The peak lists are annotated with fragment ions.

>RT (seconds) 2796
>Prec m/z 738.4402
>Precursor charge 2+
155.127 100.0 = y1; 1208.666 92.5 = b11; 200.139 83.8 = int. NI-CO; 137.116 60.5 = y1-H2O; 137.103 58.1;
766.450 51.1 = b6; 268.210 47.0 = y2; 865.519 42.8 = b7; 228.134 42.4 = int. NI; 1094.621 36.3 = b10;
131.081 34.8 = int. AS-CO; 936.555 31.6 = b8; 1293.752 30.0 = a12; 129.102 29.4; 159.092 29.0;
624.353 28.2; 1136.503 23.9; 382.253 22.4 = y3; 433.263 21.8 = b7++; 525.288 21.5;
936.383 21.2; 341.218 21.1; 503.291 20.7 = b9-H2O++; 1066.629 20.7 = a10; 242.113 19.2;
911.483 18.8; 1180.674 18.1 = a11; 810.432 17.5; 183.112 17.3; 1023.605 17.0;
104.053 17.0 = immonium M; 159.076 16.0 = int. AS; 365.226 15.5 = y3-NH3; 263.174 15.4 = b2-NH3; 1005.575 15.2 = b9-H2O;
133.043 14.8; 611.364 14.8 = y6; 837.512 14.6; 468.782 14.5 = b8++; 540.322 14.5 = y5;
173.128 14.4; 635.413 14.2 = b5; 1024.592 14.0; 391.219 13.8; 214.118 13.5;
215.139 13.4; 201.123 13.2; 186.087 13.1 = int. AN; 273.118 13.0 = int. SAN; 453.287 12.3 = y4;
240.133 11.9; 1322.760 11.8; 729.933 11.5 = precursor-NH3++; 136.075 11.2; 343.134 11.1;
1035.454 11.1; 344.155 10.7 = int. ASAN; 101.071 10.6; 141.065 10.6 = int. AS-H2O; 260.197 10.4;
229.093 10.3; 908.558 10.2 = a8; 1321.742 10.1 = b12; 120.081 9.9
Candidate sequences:
- LR[Label:13C(6)15N(4)]EILMVASANIK[Label:13C(6)15N(2)] 0.99
Modifications: a heavy SILAC label on R2 and a heavy SILAC label on K13 | Calculated mass: 1474.8660 Da | Matched intensity: 65% | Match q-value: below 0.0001 | Protein match: DNA-directed RNA polymerase I subunit RPA1 (POLR1A, O95602)

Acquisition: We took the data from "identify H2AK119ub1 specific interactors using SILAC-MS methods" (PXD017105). organism=Homo sapiens. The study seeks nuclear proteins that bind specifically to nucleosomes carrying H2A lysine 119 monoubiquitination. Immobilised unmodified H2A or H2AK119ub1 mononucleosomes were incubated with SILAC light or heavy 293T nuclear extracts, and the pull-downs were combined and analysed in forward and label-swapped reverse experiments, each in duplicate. Sample details: strain: HEK293T; material: nuclear extract pull-down; extract: mononucleosome pull-down, in-gel digest; bait: H2AK119ub1 mononucleosome and unmodified H2A mononucleosome mixed. Digestion of the proteins employed trypsin. The instrument in this experiment was Q Exactive; ions were fragmented by HCD.